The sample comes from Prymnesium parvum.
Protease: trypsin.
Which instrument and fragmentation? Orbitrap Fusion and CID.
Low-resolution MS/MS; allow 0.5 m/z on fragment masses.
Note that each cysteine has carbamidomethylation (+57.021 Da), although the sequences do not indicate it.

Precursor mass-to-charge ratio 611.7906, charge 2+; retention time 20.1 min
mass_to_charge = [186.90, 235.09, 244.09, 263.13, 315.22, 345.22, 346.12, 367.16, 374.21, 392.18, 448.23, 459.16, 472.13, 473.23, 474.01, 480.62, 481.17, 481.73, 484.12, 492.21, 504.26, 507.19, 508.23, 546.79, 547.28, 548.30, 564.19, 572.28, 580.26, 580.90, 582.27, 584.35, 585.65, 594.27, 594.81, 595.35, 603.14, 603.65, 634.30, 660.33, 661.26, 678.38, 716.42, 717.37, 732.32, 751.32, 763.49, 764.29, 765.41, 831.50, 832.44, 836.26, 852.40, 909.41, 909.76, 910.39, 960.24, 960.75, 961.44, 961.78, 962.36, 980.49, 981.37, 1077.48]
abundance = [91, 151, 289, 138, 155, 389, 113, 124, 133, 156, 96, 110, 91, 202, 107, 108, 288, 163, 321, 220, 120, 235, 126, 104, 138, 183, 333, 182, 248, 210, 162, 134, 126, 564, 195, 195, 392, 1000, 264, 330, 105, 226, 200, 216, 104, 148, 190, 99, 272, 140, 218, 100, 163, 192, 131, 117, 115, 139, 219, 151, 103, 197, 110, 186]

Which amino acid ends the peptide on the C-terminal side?
K (lysine).

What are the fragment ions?
y3 +PTK (345.22), y4 +K (473.23), y5 +V (572.28), y7 +GS (716.42), y8 +D (831.50), b2 +MM (263.13), b3 +E (392.18), b4 +D (507.19), b5 +G (564.19), b3-H2O (374.21), b7-H2O (732.32), a2 (235.09), prec-H2O^2 (603.14), prec-NH3^2 (603.65)

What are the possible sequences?
MMEDGSVKPTK - firm, 99%

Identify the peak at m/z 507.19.
m/z 507.19: b4, the first 4 residues (MMED), charge 1+.

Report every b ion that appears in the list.
b2, b3, b4 and b5.

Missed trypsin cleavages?
No missed sites.

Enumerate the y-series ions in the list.
y3, y4, y5, y7 and y8.